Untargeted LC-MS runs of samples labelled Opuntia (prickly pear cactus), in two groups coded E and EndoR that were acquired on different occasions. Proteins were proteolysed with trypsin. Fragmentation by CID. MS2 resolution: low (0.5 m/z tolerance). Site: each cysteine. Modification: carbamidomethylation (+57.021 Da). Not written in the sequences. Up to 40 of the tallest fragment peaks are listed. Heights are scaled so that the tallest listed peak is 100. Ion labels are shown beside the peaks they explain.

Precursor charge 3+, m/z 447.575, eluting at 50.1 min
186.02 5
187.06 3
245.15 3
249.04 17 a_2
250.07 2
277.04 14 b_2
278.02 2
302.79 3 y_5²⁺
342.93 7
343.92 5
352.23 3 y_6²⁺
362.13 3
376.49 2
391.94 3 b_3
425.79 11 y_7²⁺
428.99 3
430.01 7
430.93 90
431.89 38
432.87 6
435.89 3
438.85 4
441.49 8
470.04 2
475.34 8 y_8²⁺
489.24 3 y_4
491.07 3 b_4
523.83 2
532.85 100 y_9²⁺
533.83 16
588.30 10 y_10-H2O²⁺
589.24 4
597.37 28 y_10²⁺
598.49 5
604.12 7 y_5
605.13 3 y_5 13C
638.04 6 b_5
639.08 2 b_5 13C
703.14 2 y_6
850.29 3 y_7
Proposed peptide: FEDVFVDTLKK - secure
Share of listed intensity explained: 51%
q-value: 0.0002
Neutral mass: 1339.703 Da
Order taken from the database: T8-K11